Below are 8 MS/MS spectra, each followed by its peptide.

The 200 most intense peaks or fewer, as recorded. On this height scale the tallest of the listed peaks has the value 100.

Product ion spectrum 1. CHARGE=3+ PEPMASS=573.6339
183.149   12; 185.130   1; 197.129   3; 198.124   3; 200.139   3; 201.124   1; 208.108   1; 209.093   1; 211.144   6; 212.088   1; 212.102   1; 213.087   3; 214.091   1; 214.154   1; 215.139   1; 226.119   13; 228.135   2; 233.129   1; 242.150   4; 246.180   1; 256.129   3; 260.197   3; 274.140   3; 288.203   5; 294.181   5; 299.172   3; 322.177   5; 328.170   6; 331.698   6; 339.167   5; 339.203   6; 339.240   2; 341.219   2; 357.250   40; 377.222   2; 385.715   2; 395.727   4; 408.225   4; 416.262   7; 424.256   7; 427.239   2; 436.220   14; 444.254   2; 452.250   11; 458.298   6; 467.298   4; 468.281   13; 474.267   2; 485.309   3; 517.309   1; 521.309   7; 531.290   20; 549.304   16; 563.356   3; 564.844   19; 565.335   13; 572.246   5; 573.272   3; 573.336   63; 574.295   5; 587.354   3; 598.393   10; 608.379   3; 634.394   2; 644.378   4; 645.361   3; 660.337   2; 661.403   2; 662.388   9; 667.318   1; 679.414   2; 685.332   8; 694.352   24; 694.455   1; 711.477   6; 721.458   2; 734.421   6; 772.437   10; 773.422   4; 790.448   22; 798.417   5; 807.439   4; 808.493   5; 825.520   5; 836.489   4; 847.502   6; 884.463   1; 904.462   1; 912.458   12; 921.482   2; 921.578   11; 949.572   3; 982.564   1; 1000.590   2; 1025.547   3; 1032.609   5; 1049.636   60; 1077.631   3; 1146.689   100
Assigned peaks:
- y2 +LR, 288.20
- y3 +Q, 416.26
- y4 +D, 531.29
- y5 +Y, 694.35
- y6 +I, 807.44
- y7 +N, 921.48
- b6, 685.33
- b7 +L, 798.42
- b8 +N, 912.46
- b9 +I, 1025.55
- y5-NH3(2+), 339.17
- y7-NH3, 904.46
- b6-H2O, 667.32
- a8, 884.46
Suggested sequence: ADTHFLLNIYDQLR [highly likely, 90%]
Mass error: +0.6 ppm
From protein: Exosome complex exonuclease RRP6 (RRP6, Q12149)

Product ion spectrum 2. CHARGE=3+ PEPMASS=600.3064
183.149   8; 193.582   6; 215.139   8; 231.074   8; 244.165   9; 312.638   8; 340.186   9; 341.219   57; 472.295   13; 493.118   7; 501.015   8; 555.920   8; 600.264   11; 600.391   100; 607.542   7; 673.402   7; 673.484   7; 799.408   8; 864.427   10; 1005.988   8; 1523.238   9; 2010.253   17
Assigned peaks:
- y2 +PK, 244.17
- y3 +P, 341.22
- y7, 864.43
- b2 +IT, 215.14
- int PIE, 340.19
Suggested sequence: ITPIESFFNFFDPPK [highly likely, 90%]
Mass error: -0.2 ppm
From protein: Nucleosome assembly protein (NAP1, P25293)

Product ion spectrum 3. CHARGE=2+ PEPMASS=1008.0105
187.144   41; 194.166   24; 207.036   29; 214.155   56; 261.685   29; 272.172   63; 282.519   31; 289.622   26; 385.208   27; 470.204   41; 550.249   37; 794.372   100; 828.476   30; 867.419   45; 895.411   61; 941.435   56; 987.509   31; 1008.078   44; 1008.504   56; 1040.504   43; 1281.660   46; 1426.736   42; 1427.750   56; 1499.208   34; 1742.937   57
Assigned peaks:
- y5, 550.25
- y7 +PF, 794.37
- y8 +F, 941.44
- y9 +V, 1040.50
- y11 +LQ, 1281.66
- a2, 187.14
Suggested sequence: TLNYEILQVFPFNSDSK [highly likely, 90%]
Mass error: +0.8 ppm
From protein: Phospholipid-transporting ATPase NEO1 (NEO1, P40527)

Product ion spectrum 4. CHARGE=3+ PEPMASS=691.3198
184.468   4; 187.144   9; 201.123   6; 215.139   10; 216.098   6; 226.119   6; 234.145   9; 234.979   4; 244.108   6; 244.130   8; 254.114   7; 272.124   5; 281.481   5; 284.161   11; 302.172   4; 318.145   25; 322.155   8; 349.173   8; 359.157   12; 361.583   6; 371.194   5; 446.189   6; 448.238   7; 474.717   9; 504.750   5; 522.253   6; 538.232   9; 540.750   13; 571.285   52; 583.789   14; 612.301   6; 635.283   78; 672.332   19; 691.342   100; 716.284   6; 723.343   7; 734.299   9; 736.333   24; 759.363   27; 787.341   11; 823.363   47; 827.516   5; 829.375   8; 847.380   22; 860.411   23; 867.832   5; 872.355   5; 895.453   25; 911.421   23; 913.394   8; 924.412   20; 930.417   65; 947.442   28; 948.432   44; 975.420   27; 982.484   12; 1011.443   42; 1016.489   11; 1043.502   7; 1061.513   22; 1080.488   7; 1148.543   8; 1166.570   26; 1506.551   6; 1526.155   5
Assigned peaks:
- y2 +M[+15.9949]R, 322.16
- y4 +SE, 538.23
- y5 +P, 635.28
- y5(2+), 318.15
- y6 +T, 736.33
- y7 +S, 823.36
- y8 +T, 924.41
- y9 +S, 1011.44
- b2 +DK, 244.13
- b3 +D, 359.16
- b4 +S, 446.19
- b7 +NSS, 734.30
- b8 +I, 847.38
- b9 +T, 948.43
- b9(2+), 474.72
- b10 +I, 1061.51
- b11 +S, 1148.54
- y5-CH4SO, 571.29
- y6-CH4SO, 672.33
- y7-CH4SO, 759.36
- y8-CH4SO, 860.41
- y9-CH4SO, 947.44
- b2-H2O, 226.12
- b7-H2O, 716.28
- b8-H2O, 829.38
- b9-H2O, 930.42
- b10-H2O, 1043.50
- b10-H2O(2+), 522.25
- int IT-CO, 187.14
- int SI, 201.12
- int IT, 215.14
- int SIT-H2O, 284.16
- int SIT, 302.17
Suggested sequence: DKDSNSSITISTSTPSEM[+15.9949]R [almost certain, 99%]
Mass error: +0.0 ppm
From protein: Serine/threonine-protein kinase AKL1 (AKL1, P38080)

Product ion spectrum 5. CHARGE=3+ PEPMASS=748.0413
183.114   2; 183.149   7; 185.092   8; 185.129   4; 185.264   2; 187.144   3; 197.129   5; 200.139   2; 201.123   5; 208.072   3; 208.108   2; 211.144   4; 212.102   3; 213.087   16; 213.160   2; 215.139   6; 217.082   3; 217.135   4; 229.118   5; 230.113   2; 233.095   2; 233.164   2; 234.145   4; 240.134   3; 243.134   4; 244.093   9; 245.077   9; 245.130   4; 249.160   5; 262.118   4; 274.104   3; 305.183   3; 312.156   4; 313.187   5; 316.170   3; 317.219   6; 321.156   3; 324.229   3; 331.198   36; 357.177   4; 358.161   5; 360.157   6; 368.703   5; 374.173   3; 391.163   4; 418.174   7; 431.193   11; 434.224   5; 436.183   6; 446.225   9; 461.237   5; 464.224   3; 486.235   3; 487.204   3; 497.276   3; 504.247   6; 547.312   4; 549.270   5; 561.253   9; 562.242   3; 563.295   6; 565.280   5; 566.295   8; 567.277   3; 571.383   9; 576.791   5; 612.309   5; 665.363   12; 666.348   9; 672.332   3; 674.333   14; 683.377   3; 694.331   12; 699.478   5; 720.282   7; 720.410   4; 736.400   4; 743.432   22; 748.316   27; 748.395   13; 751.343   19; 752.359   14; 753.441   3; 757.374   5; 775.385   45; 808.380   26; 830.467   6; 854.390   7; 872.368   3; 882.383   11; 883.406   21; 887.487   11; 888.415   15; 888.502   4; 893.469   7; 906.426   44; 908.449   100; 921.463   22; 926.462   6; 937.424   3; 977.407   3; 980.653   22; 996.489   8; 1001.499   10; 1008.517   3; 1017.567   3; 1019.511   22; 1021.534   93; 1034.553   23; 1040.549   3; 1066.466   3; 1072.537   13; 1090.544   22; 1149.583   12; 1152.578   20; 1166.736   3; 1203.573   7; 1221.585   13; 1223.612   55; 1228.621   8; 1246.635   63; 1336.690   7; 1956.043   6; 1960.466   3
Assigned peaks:
- y3 +GTK, 305.18
- y4 +E, 434.22
- y5 +I, 547.31
- y7 +PV, 743.43
- y8 +S, 830.47
- y9 +G, 887.49
- y10 +F, 1034.55
- y11 +D, 1149.58
- y12 +P, 1246.64
- b8, 883.41
- b9 +L, 996.49
- y11-H2O(2+), 566.30
- y12-H2O, 1228.62
- y19-H2O(2+), 1008.52
Suggested sequence: HALPFEGMLPDFGSPVIEGTK [highly likely, 90%]
Mass error: -5.3 ppm

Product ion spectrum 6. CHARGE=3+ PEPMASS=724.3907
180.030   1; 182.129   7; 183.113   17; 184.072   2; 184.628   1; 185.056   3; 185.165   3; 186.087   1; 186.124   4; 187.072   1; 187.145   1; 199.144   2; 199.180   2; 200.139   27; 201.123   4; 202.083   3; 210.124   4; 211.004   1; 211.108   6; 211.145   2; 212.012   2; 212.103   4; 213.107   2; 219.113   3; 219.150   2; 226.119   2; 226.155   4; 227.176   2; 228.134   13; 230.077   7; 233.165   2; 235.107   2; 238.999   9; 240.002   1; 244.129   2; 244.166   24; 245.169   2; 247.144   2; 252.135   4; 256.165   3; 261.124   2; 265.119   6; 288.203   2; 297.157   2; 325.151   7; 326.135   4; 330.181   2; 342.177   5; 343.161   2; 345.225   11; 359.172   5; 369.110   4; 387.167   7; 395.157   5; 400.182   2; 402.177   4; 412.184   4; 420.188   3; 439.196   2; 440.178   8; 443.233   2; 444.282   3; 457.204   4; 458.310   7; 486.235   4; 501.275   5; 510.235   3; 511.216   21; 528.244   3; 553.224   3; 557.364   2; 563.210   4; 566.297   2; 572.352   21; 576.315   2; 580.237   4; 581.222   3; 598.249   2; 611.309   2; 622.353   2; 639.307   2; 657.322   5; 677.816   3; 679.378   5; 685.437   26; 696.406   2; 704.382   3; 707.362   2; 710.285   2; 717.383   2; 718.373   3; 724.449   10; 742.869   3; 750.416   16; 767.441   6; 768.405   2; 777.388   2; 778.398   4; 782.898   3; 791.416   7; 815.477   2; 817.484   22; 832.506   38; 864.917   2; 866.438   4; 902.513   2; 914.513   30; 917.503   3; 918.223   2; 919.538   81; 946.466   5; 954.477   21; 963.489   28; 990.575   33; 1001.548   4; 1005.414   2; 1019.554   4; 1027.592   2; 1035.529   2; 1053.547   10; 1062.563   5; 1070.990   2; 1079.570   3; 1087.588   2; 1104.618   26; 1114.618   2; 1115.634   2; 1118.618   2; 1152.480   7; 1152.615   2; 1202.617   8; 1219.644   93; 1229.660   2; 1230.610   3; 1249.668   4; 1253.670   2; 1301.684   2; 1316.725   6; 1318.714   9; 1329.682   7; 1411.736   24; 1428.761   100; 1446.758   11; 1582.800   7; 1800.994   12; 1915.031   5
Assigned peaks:
- y3(2+) +LLK, 187.15
- y6 +SED, 704.38
- y7 +S, 791.42
- y8 +Y, 954.48
- y9 +V, 1053.55
- y10 +V, 1152.62
- y11 +T, 1253.67
- y17(2+), 917.50
- b2 +VT, 201.12
- b5 +HEV, 566.30
- b6 +I, 679.38
- b7 +A, 750.42
- b10 +PAT, 1019.55
- b11 +V, 1118.62
- y9-H2O, 1035.53
- b2-H2O, 183.11
- b10-H2O, 1001.55
- b10-H2O(2+), 501.28
Suggested sequence: VTHEVIAPATVVYSSEDLLK [highly likely, 90%]
Mass error: -0.9 ppm
From protein: tRNA (uracil-O(2)-)-methyltransferase (TRM44, Q02648)

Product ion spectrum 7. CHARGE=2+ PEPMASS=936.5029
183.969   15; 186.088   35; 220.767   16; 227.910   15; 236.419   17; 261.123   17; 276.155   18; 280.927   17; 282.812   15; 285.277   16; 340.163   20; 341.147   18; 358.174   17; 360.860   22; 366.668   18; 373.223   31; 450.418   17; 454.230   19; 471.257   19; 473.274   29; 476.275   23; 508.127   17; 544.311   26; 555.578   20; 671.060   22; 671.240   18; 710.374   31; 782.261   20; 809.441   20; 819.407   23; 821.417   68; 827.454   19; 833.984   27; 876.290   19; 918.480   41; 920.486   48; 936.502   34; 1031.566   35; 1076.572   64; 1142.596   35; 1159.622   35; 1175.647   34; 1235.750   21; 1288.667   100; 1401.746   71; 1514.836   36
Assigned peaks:
- y2 +EK, 276.16
- y4 +SI, 476.28
- y7 +DDL, 819.41
- y8 +V, 918.48
- y9 +I, 1031.57
- y10 +Q, 1159.62
- y11 +E, 1288.67
- y12 +L, 1401.75
- y13 +L, 1514.84
- b2 +NA, 186.09
- b4 +TA, 358.17
- b5 +L, 471.26
- y10-NH3, 1142.60
- b4-H2O, 340.16
- b4-NH3, 341.15
- b5-NH3, 454.23
- precursor(2+), 936.50
Suggested sequence: NATALLEQIVDDLSIEK [almost certain, 99%]
Mass error: +1.3 ppm
From protein: Nucleoporin NUP170 (NUP170, P38181)

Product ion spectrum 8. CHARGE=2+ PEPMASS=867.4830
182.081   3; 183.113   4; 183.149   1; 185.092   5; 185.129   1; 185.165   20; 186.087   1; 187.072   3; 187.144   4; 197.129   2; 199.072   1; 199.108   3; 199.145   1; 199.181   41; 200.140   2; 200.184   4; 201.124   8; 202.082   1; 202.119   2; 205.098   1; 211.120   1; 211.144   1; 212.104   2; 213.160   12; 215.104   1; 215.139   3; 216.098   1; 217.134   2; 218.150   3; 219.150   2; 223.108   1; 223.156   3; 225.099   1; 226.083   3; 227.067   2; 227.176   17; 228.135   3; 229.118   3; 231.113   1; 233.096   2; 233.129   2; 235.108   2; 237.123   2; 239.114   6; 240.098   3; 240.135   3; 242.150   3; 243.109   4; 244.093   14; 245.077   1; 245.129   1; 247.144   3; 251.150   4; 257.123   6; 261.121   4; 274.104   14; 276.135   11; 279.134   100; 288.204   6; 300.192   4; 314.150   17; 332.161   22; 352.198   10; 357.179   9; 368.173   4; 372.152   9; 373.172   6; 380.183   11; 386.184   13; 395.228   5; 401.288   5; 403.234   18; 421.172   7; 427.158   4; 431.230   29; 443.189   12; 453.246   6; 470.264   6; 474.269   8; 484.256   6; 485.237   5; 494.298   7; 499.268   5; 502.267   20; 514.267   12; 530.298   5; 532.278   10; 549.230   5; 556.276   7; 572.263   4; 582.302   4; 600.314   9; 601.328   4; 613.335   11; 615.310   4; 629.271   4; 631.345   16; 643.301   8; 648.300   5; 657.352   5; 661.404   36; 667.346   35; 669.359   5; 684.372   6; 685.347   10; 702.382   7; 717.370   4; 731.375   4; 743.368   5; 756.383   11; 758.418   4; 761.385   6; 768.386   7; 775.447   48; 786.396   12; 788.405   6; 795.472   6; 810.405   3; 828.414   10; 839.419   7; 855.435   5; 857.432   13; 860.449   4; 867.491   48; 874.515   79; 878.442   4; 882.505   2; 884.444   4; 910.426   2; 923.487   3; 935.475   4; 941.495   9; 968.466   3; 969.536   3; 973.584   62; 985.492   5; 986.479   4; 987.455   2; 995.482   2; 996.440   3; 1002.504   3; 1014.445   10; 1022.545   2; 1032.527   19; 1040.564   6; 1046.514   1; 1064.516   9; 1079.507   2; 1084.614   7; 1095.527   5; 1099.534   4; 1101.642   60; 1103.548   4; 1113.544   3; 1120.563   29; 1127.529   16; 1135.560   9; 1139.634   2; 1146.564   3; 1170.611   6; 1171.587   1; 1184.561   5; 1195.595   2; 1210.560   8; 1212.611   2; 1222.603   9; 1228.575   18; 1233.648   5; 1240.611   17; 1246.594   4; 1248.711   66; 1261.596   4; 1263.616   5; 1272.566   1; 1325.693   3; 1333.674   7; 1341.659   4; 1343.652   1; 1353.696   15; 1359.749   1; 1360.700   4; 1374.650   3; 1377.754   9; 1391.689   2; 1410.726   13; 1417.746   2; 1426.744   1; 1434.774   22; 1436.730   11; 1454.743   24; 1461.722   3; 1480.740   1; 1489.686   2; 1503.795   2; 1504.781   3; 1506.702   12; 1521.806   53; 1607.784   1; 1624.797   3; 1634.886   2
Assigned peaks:
- y2 +LR, 288.20
- y3 +L, 401.29
- y5 +PY, 661.40
- y6 +N, 775.45
- y7 +V, 874.52
- y8 +V, 973.58
- y9 +Q, 1101.64
- y10 +F, 1248.71
- y11 +E, 1377.75
- y12 +G, 1434.77
- y13 +S, 1521.81
- y14 +L, 1634.89
- b2 +VL, 213.16
- b3 +S, 300.19
- b7, 761.39
- b8 +V, 860.45
- b11 +VNP, 1170.61
- b12 +Y, 1333.67
- y6-NH3, 758.42
- y9-NH3, 1084.61
- y11-H2O, 1359.75
- y12-NH3, 1417.75
- y13-H2O, 1503.80
- y13-NH3, 1504.78
- b6-H2O, 615.31
- b7-H2O, 743.37
- a2, 185.17
- int SGE, 274.10
- int SGEF, 421.17
- int FQVV, 474.27
Suggested sequence: VLSGEFQVVNPYLLR [almost certain, 99%]
Mass error: +0.1 ppm

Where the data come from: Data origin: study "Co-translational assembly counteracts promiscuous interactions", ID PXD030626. Taxon: Saccharomyces cerevisiae. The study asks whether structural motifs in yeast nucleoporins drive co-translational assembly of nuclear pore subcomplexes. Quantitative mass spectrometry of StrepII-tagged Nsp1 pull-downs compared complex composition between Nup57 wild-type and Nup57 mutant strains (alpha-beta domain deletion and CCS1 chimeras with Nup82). Strep-Tactin affinity pull-down eluates reduced (TCEP), alkylated (IAA), S-trap tryptic digestion, OASIS desalting; nano-LC C18 (50 cm) 90 min gradient, data-dependent HCD on Orbitrap Fusion Lumos. The proteins had been digested by trypsin. The mass spectrometer used for acquisition was Orbitrap Fusion Lumos. The software merged each recognised isotope cluster into one peak at charge 1.